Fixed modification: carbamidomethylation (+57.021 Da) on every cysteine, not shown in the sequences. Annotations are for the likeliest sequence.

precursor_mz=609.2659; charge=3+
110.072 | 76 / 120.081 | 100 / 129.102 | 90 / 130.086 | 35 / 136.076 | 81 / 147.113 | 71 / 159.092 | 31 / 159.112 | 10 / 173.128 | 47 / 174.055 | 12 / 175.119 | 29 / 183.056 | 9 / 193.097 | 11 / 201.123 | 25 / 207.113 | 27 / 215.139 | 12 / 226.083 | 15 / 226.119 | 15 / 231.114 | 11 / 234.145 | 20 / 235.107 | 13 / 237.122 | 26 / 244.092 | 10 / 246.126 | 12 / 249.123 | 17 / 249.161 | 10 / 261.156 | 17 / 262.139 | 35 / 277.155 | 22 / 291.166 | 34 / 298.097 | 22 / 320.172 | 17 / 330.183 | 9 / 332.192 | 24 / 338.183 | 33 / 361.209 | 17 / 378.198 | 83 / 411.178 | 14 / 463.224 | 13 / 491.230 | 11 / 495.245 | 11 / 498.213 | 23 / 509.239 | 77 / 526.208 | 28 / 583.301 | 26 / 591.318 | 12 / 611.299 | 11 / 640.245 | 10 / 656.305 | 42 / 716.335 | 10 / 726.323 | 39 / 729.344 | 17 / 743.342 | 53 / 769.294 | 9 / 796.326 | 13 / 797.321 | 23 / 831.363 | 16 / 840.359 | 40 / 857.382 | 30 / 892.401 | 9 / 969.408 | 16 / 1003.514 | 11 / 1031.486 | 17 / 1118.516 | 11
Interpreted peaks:
y1 +K 147.113
y2 +S 234.145
y3 +G 291.166
y4 +S 378.198
y5 +M 509.239
y6 +F 656.305
y7 +S 743.342
y8 +N 857.382
b2 +SI 201.123
b3 +H 338.183
b4 +C 498.213
b5 +L 611.299
b6 +D 726.323
b7 +N 840.359
b8 +E 969.408
y1-H2O 129.102
y1-NH3 130.086
y5-H2O 491.230
b3-H2O 320.172
a2 173.128
a5 583.301
int. SF-CO 207.113
int. NE-H2O 226.083
int. SF 235.107
int. NE 244.092
int. HC 298.097
int. IHC 411.178
int. HCLD 526.208
imm(H) 110.072
imm(F) 120.081
Likeliest peptide: SIHCLDNENSFMSGSK
Estimated probability: 99%
PTMs: only the fixed ones | Calculated monoisotopic mass: 1824.7771 Da | Matched intensity: 66% | Measured neutral mass: 1824.776 Da | Stretches of unproven order: S1-I2

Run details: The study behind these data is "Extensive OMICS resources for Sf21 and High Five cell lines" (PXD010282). Species in the dataset: Spodoptera frugiperda and Trichoplusia ni. The sample: strain: Sf21; material: cells; extract: tryptic peptides, high pH reversed-phase prefractionated; method: MaxQuant Andromeda peak list, HCD FTMS. Proteolysis was carried out with trypsin. Fragment peaks have been charge-reduced to 1+ wherever their charge could be determined.